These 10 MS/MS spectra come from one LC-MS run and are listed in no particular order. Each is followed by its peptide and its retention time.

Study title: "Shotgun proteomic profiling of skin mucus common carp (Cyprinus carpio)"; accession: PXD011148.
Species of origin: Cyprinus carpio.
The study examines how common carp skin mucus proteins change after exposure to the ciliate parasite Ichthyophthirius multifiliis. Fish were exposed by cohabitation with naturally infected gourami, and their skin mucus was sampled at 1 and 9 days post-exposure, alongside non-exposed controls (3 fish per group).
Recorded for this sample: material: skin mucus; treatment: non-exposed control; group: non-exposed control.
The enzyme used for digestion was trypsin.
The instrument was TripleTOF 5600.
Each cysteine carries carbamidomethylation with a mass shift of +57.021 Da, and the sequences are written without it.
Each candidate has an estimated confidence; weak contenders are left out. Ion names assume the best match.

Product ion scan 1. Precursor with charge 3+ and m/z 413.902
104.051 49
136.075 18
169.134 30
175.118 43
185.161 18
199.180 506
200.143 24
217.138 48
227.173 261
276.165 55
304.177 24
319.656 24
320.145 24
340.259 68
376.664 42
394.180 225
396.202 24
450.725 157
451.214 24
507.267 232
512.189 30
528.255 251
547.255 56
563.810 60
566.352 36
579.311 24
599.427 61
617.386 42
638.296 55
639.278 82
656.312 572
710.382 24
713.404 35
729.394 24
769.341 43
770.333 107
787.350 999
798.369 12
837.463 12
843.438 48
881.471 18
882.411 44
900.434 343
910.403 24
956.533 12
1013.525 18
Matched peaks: 175.118 y1, 276.165 y2, 528.255 y4, 656.312 y5, 787.350 y6, 394.180 y6++, 900.434 y7, 450.725 y7++, 1013.525 y8, 507.267 y8++, 563.810 y9++, 227.173 b2, 340.259 b3, 396.202 y3-NH3, 638.296 y5-H2O, 639.278 y5-NH3, 319.656 y5-H2O++, 320.145 y5-NH3++, 769.341 y6-H2O, 770.333 y6-NH3, 882.411 y7-H2O, 199.180 a2, 512.189 int. MQDH, 104.051 immonium M
Proposed peptides:
* LLLLMQDHTR - 0.99
tR = 41.2 min

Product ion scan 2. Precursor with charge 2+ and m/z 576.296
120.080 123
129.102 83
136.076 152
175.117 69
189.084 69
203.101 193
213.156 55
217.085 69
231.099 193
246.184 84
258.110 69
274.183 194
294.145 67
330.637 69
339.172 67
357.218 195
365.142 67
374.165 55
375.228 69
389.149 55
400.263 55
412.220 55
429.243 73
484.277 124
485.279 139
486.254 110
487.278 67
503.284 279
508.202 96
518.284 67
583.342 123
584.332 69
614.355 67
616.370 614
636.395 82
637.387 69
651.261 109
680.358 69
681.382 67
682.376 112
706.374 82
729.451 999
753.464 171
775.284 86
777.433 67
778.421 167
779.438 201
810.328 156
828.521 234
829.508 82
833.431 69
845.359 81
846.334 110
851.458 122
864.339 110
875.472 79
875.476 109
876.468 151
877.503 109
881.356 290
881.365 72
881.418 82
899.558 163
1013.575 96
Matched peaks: 175.117 y1, 274.183 y2, 375.228 y3, 503.284 y4, 616.370 y5, 389.149 b3, 357.218 y3-H2O, 485.279 y4-H2O, 486.254 y4-NH3, 120.080 immonium F
Proposed peptides:
* IDCFLQTVR - 0.99
tR = 46.2 min

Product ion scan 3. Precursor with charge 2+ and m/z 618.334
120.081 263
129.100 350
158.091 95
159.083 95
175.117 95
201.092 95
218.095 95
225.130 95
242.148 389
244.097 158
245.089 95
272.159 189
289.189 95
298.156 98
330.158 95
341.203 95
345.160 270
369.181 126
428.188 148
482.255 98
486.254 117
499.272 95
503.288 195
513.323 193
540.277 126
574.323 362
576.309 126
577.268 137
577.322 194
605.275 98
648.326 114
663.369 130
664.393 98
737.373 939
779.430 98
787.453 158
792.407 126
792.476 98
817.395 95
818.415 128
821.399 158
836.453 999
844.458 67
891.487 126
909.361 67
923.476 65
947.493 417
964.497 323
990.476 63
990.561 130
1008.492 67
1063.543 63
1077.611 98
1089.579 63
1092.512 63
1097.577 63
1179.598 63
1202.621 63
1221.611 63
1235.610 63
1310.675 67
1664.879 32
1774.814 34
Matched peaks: 503.288 y4, 574.323 y5, 737.373 y6, 836.453 y7, 964.497 y8, 1077.611 y9, 272.159 b3, 1089.579 b10, 486.254 y4-NH3, 947.493 y8-NH3, 482.255 b5-NH3
Proposed peptides:
* SALQVYADQLK - 0.99
tR = 42.5 min

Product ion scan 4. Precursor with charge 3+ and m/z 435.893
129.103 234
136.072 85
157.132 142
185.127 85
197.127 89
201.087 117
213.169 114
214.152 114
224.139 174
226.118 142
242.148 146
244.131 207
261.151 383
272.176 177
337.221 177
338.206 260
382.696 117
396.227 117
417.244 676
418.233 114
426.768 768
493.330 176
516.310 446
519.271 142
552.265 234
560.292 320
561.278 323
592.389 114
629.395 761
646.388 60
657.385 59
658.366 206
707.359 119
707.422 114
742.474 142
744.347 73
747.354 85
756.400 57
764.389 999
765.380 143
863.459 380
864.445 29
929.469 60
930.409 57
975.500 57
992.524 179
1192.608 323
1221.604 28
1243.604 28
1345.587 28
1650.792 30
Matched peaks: 272.176 y2, 560.292 y4, 707.359 y5, 764.389 y6, 382.696 y6++, 863.459 y7, 561.278 y9++, 185.127 b2, 747.354 y6-NH3, 552.265 y9-H2O++, 157.132 a2
Proposed peptides:
* LAEEVGFCKPR - 0.99
tR = 21.0 min

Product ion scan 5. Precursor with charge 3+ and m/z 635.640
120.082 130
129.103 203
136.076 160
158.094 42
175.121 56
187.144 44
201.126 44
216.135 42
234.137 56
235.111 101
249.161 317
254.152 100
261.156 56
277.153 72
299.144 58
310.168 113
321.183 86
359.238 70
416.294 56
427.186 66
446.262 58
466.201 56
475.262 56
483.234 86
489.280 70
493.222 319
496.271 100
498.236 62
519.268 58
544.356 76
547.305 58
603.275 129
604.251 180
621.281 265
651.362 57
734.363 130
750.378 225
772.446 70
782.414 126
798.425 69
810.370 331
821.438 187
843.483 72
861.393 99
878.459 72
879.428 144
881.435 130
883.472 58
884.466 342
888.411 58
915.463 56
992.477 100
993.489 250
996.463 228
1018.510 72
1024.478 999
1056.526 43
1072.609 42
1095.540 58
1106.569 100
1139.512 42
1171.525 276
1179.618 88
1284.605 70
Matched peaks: 321.183 y3, 493.222 y5, 621.281 y6, 734.363 y7, 881.435 y8, 996.463 y9, 1095.540 y10, 483.234 b3, 810.370 b6, 1024.478 b8, 1171.525 b9, 1284.605 b10, 129.103 y1-H2O, 216.135 y2-H2O, 603.275 y6-H2O, 604.251 y6-NH3, 466.201 b3-NH3, 299.144 a2, 261.156 int. FL, 120.082 immonium F, 136.076 immonium Y
Proposed peptides:
* YYRPTEVDFLQGDSSK - 0.99
tR = 44.5 min

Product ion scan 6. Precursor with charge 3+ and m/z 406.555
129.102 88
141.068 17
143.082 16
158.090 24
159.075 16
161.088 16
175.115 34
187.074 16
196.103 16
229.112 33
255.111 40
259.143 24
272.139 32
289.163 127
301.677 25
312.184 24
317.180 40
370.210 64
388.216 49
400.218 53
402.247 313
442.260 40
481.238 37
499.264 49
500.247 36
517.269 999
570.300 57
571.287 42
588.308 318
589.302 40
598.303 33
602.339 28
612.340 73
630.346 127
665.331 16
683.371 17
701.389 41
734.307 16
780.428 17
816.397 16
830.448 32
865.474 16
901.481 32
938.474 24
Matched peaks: 289.163 y2, 402.247 y3, 259.143 y4++, 588.308 y5, 830.448 y7, 901.481 y8, 317.180 b3, 388.216 b4, 517.269 b5, 630.346 b6, 701.389 b7, 816.397 b8, 158.090 y1-NH3, 272.139 y2-NH3, 499.264 y4-H2O, 500.247 y4-NH3, 570.300 y5-H2O, 571.287 y5-NH3, 370.210 b4-H2O, 612.340 b6-H2O, 683.371 b7-H2O
Proposed peptides:
* STKAEIADLNR - 0.99
tR = 14.2 min

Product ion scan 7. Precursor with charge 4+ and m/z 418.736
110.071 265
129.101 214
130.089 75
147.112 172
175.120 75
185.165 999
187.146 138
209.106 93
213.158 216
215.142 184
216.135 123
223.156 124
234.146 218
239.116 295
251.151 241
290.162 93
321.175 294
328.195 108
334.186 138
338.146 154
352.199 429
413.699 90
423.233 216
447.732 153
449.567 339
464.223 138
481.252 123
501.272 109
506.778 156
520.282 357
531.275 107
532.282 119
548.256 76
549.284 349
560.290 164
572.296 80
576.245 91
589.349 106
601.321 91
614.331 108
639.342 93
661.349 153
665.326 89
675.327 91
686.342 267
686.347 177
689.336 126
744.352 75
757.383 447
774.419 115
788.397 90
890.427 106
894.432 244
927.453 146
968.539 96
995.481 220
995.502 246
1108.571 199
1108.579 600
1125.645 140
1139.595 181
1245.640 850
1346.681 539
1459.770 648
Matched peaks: 147.112 y1, 234.146 y2, 321.175 y3, 549.284 y5, 686.347 y6, 757.383 y7, 894.432 y8, 447.732 y8++, 995.481 y9, 1108.571 y10, 1245.640 y11, 1346.681 y12, 449.567 y12+++, 1459.770 y13, 520.282 y14+++, 213.158 b2, 129.101 y1-H2O, 216.135 y2-H2O, 531.275 y5-H2O, 665.326 y12-NH3++, 185.165 a2, 223.156 int. HL-CO, 239.116 int. TH, 251.151 int. HL, 334.186 int. LTH-H2O, 338.146 int. AHE, 352.199 int. LTH, 423.233 int. LTHA, 110.071 immonium H
Proposed peptides:
* LVLTHLTHAHEVSSK - 0.99
tR = 22.1 min

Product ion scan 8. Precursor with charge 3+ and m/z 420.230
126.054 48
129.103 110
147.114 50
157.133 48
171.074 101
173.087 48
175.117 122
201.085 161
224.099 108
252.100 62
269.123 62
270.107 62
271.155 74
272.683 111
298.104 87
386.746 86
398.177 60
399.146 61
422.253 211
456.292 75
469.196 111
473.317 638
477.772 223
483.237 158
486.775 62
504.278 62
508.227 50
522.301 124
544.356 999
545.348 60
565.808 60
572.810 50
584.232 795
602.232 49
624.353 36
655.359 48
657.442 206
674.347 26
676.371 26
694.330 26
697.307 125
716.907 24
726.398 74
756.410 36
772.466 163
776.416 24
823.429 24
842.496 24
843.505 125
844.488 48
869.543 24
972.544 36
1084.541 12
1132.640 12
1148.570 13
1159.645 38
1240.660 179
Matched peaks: 175.117 y1, 473.317 y4, 544.356 y5, 272.683 y5++, 657.442 y6, 772.466 y7, 843.505 y8, 422.253 y8++, 972.544 y9, 486.775 y9++, 522.301 y10++, 565.808 y11++, 602.232 b6, 456.292 y4-NH3, 477.772 y9-H2O++, 269.123 b3-H2O, 270.107 b3-NH3, 399.146 b4-NH3, 469.196 b5-H2O, 584.232 b6-H2O, 697.307 b7-H2O, 201.085 int. AE
Proposed peptides:
* QSAEADIAGLKR - 0.99
tR = 17.6 min

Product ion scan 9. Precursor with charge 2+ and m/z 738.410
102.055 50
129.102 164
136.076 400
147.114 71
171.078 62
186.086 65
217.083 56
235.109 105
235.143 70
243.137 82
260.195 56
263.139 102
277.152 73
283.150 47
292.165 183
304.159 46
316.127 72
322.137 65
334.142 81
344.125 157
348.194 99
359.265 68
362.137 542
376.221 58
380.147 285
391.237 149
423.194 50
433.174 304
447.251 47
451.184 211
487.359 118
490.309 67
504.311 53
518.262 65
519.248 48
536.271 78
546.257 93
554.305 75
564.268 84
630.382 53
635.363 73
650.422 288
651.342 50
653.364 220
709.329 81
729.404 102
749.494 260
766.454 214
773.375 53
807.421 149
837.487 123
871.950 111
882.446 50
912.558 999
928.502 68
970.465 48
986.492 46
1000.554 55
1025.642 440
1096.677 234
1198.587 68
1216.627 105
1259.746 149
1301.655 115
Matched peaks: 147.114 y1, 260.195 y2, 359.265 y3, 487.359 y4, 650.422 y5, 749.494 y6, 912.558 y7, 1025.642 y8, 1096.677 y9, 1259.746 y10, 630.382 y10++, 217.083 b2, 380.147 b3, 451.184 b4, 564.268 b5, 1216.627 b10, 129.102 y1-H2O, 362.137 b3-H2O, 433.174 b4-H2O, 546.257 b5-H2O, 709.329 b6-H2O, 102.055 a1, 536.271 a5, 729.404 p-H2O++, 235.109 int. YA, 235.143 int. YV-CO, 263.139 int. YV, 292.165 int. YK, 348.194 int. YAI, 391.237 int. VYK, 136.076 immonium Y
Proposed peptides:
* ESYAIYVYKVLK - 0.99
tR = 58.5 min

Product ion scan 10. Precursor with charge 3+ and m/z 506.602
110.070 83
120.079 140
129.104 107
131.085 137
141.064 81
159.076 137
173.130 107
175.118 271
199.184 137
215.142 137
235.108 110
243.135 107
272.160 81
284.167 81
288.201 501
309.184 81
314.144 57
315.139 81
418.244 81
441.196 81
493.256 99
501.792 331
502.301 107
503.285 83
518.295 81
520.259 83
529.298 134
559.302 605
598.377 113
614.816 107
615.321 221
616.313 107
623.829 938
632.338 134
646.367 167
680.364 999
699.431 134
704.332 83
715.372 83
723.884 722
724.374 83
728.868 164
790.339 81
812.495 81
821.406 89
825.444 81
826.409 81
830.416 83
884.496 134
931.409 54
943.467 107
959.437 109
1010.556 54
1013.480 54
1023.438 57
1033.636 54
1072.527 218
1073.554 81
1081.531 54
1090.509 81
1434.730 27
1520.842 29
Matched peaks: 175.118 y1, 288.201 y2, 518.295 y4, 632.338 y5, 501.792 y8++, 559.302 y9++, 623.829 y10++, 680.364 y11++, 723.884 y12++, 159.076 b2, 272.160 b3, 615.321 y5-NH3, 884.496 y7-NH3, 614.816 y10-H2O++, 715.372 y12-NH3++, 141.064 b2-H2O, 243.135 int. LE
Proposed peptides:
* ASLEDTLRNTELR - 0.99
tR = 40.8 min